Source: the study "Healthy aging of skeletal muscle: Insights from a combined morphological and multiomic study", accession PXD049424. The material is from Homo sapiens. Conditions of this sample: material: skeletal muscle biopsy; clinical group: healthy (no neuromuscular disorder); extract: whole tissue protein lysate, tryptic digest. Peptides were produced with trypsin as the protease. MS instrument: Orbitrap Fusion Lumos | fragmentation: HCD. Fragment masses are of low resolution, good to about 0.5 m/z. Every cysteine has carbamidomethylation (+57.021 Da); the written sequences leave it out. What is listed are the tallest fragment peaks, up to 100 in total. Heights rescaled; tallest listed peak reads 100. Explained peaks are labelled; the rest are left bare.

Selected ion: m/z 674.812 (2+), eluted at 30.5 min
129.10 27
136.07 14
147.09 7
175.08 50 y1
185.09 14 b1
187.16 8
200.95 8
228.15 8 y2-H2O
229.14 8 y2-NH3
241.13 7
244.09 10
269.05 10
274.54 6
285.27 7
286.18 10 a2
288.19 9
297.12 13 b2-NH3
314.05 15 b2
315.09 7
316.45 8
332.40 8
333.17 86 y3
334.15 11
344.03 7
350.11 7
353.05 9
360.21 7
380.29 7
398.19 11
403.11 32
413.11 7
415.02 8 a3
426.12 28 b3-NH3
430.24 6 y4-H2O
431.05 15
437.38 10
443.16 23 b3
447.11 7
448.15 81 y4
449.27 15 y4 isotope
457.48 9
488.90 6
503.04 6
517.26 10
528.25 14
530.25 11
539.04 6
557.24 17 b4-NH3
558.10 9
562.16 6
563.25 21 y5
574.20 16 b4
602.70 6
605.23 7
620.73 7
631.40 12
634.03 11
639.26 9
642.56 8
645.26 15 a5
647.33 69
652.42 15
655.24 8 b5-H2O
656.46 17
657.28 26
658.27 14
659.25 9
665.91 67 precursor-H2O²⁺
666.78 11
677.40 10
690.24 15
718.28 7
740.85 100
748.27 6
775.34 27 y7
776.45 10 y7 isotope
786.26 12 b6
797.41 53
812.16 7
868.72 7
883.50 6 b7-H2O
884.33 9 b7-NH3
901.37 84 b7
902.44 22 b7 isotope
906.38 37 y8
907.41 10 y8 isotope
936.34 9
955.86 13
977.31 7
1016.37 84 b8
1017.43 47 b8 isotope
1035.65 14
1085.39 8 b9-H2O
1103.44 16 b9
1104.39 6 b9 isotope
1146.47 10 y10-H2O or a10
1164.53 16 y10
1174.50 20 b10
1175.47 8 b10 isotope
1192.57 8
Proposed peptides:
#1 [Formyl]-REEMVLDDSAR 85%
Modified residues: formylation on the N-terminus | Formula: C53H89N17O22S | Neutral mass: 1347.609 Da